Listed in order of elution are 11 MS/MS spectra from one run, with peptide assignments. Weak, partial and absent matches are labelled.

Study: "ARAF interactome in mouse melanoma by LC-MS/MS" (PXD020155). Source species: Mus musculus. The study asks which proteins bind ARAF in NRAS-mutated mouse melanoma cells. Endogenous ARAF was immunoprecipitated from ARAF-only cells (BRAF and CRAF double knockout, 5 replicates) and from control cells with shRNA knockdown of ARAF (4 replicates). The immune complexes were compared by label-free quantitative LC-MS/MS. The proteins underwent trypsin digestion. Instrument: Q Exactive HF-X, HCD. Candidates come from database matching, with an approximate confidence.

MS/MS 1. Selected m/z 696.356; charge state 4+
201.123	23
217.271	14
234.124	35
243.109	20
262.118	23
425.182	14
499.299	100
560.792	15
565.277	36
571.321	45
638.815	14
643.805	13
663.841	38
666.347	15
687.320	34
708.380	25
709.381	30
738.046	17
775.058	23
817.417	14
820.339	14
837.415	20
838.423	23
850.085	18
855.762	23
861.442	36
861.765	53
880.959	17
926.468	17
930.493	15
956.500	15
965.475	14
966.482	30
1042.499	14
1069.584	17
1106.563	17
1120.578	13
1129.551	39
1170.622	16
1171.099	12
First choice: SINQQSGAHVELQRNPPPNTDPNLR
Probability correct: 0.90
Formula: C116H188N40O40 | Calculated monoisotopic mass: 2781.3907 Da | Cleavages seen: 8 of 24 | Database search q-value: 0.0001
Ion assignments: 201.123 b2 | 499.299 y4 | 560.792 y10^2 | 666.347 y17^3 | 738.046 y20^3 | 861.442 y23^3 | 880.959 y15^2 | 926.468 y8 | 930.493 y16^2 | 1106.563 y20^2 | 1120.578 y10
Probably mixed in: NFYQEHPDLAR (2+), giving 262.118 b2 | 425.182 b3 | 571.321 y5 | 708.380 y6 | 965.475 y8

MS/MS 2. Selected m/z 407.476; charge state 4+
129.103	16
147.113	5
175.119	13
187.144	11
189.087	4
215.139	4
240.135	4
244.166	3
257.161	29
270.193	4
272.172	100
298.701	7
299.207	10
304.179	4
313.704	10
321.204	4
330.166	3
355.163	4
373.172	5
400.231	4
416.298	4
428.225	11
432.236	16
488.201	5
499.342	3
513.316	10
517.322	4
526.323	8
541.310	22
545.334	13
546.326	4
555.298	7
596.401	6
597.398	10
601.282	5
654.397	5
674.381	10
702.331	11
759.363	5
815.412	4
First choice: AARELLTLDEKDPR
Probability correct: 0.90
Formula: C69H119N21O24 | Calculated monoisotopic mass: 1625.8737 Da | Cleavages seen: 6 of 13 | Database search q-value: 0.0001
Ion assignments: 175.119 y1 | 272.172 y2 | 330.166 internal TLD | 355.163 internal DEK-H2O | 373.172 internal DEK | 400.231 a4 | 428.225 b4 | 488.201 internal DEKD | 513.316 a5 | 541.310 b5 | 654.397 b6 | 759.363 y6

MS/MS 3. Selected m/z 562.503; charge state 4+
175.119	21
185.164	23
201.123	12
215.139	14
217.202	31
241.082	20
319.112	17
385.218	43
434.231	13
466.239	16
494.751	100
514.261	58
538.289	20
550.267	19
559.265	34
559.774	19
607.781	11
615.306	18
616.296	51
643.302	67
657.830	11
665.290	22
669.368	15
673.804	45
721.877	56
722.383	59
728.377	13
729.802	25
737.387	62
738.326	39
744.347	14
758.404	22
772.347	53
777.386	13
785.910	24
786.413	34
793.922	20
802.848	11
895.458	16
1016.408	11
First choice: RLDEEEEDNEGGEWERVR
Probability correct: 0.99
Formula: C91H139N29O38 | Calculated monoisotopic mass: 2245.9836 Da | Cleavages seen: 10 of 17 | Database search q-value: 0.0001
Ion assignments: 175.119 y1 | 385.218 b3 | 466.239 y7^2 | 494.751 y8^2 | 514.261 b4 | 550.267 y9-H2O^2 | 559.265 y9^2 | 607.781 y10-NH3^2 | 615.306 a5 | 616.296 y10^2 | 643.302 b5 | 665.290 y11-NH3^2 | 673.804 y11^2 | 728.377 y5-NH3 | 738.326 y12^2 | 744.347 a6 | 772.347 b6 | 802.848 y13^2 | 1016.408 b8

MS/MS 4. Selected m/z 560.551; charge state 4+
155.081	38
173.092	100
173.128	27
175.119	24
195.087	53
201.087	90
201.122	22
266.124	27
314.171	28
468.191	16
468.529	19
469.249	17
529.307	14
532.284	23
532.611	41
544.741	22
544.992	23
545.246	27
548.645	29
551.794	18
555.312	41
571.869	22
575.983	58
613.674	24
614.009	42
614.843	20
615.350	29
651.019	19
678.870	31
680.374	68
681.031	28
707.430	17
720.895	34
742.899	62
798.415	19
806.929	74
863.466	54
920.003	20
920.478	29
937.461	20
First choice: AEAELLQQQKELAQEQARR
Probability correct: 0.90
Formula: C93H159N31O33 | Calculated monoisotopic mass: 2238.1717 Da | Cleavages seen: 8 of 18 | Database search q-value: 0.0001
Ion assignments: 173.092 a2 | 175.119 y1 | 201.087 b2 | 314.171 internal AEL | 575.983 y14^3 | 613.674 y15^3 | 614.009 y15^3 isotope | 614.843 y10^2 | 678.870 y11^2 | 680.374 y17^3 | 742.899 y12^2 | 798.415 y13-NH3^2 | 806.929 y13^2 | 863.466 y14^2 | 920.003 y15^2

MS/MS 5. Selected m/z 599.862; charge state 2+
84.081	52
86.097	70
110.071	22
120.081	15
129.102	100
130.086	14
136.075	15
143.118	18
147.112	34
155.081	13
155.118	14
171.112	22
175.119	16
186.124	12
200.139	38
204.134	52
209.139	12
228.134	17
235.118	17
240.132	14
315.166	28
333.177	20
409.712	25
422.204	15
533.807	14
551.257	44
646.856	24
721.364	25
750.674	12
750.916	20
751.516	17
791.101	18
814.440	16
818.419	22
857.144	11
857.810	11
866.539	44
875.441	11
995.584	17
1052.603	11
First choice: LVRIGVLDEGK
Probability correct: 0.90
Formula: C53H95N15O16 | Calculated monoisotopic mass: 1197.7081 Da | Cleavages seen: 4 of 10 | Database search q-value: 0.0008
Ion assignments: 84.081 imm(K-NH3) | 86.097 imm(L/I) | 129.102 y1-H2O | 130.086 y1-NH3 | 147.112 y1 | 186.124 y2-H2O | 204.134 y2 | 315.166 y3-H2O | 333.177 y3 | 751.516 b7 | 866.539 b8 | 995.584 b9 | 1052.603 b10
Probably mixed in: AVGTPGANAGGAGPGISAMSR (3+), giving 171.112 b2 | 175.119 y1 | 228.134 b3 | 551.257 y5 | 721.364 y7 | 818.419 y8 | 875.441 y9

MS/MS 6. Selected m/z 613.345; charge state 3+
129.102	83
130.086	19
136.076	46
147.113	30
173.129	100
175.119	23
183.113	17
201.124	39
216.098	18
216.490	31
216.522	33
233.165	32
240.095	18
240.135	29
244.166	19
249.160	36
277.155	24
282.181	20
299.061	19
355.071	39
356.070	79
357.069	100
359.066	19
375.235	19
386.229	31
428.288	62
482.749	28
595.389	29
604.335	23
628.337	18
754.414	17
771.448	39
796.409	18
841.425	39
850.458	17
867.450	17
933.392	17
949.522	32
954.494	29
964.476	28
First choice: RALEENQLIPTELRR
Probability correct: 0.90
Formula: C78H136N26O25 | Calculated monoisotopic mass: 1837.0170 Da | Cleavages seen: 5 of 14 | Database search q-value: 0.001
Ion assignments: 175.119 y1 | 386.229 y6^2 | 754.414 b13^2 | 771.448 y6 | 841.425 b7 | 954.494 b8

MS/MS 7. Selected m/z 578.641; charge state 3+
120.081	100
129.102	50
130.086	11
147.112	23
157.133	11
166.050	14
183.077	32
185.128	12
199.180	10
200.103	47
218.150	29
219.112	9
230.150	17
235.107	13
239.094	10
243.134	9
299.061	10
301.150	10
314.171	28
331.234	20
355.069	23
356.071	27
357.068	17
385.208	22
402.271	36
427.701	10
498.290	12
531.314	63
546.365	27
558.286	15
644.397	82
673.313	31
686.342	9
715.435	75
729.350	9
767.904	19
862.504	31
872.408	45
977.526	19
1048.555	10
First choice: AQTKEQADFAIEALAK
Probability correct: 0.75
Alternative assignments: AQTKEQADFALEALAK [0.25]
Ion assignments, assuming the first: 120.081 imm(F) | 129.102 y1-H2O | 130.086 y1-NH3 | 147.112 y1 | 157.133 internal AI-CO | 183.077 b2-NH3 | 185.128 internal AI | 200.103 b2 | 218.150 y2 | 219.112 internal FA | 230.150 internal TK | 243.134 internal IE | 301.150 b3 | 314.171 internal AIE | 331.234 y3 | 385.208 internal AIEA | 402.271 y4 | 427.701 b8-H2O^2 | 531.314 y5 | 558.286 b5 | 644.397 y6 | 686.342 b6 | 715.435 y7 | 767.904 y14^2 | 862.504 y8 | 872.408 b8 | 977.526 y9 | 1048.555 y10

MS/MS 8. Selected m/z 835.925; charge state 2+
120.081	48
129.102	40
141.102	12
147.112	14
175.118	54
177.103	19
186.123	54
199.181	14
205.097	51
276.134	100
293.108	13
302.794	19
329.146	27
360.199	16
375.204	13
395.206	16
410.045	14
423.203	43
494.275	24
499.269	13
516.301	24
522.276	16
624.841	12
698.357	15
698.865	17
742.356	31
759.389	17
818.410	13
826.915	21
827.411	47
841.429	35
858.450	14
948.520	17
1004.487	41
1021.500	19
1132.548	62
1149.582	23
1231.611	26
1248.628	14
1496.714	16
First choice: GFAFVQYVNERNAR
Probability correct: 0.99
Formula: C75H111N23O21 | Calculated monoisotopic mass: 1669.8325 Da | Cleavages seen: 10 of 13 | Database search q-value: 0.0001
Ion assignments: 120.081 imm(F) | 175.118 y1 | 177.103 a2 | 205.097 b2 | 276.134 b3 | 360.199 y3 | 375.204 internal FVQ | 395.206 a4 | 423.203 b4 | 494.275 a5 | 499.269 y4-NH3 | 516.301 y4 | 522.276 b5 | 698.357 y11^2 | 698.865 y11^2 isotope | 742.356 y6-NH3 | 759.389 y6 | 826.915 precursor-H2O^2 | 827.411 precursor-NH3^2 | 841.429 y7-NH3 | 858.450 y7 | 1004.487 y8-NH3 | 1021.500 y8 | 1132.548 y9-NH3 | 1149.582 y9 | 1231.611 y10-NH3 | 1248.628 y10 | 1496.714 b13

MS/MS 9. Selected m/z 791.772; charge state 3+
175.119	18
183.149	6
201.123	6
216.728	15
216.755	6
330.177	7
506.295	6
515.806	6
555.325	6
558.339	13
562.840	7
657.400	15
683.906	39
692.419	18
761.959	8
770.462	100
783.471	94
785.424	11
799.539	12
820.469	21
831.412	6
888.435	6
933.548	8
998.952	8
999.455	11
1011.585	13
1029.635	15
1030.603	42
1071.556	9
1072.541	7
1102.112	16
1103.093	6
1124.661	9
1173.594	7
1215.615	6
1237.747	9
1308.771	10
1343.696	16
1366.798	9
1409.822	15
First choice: AVTEMNGRIVGSKPLYVALAQR
Probability correct: 0.90
Formula: C104H177N31O30S | Calculated monoisotopic mass: 2372.2998 Da | Cleavages seen: 9 of 21 | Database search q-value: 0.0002
Ion assignments: 175.119 y1 | 515.806 y9^2 | 558.339 y5 | 657.400 y6 | 692.419 y13-H2O^2 | 820.469 y7 | 933.548 y8 | 1030.603 y9 | 1071.556 b10 | 1102.112 y20^2 | 1215.615 b12 | 1343.696 b13
Probably mixed in: VTPTRTEIIILATR (2+), giving 201.123 b2 | 555.325 b5 | 799.539 y7 | 1011.585 b9 | 1029.635 y9 | 1124.661 b10 | 1237.747 b11

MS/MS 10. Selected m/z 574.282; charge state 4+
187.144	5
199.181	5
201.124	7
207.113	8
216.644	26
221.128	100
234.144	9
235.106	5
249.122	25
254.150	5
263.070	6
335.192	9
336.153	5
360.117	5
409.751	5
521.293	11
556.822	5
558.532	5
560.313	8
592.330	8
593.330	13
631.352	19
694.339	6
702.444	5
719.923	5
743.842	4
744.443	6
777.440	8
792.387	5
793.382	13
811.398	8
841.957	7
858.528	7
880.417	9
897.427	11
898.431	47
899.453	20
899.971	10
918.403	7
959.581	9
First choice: M[+15.9949]DSFDEDLARPSGLLAQERK
Probability correct: 0.90
Formula: C96H156N28O35S | Calculated monoisotopic mass: 2293.1009 Da | Cleavages seen: 7 of 19 | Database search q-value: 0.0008
Ion assignments: 263.070 b2 | 560.313 y4 | 631.352 y5 | 719.923 y13^2 | 744.443 y6 | 777.440 y14^2 | 841.957 y15^2

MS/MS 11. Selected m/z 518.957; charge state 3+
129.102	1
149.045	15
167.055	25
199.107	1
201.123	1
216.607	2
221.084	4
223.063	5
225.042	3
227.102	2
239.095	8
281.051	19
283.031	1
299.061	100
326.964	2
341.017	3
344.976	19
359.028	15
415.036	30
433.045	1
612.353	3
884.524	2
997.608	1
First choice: ISMPEIDLNLKGPK
Probability correct: 0.90
Formula: C69H119N17O21S | Calculated monoisotopic mass: 1553.8487 Da | Cleavages seen: 4 of 13 | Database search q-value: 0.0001
Ion assignments: 129.102 y1-H2O | 201.123 b2 | 612.353 y11^2 | 884.524 y8 | 997.608 y9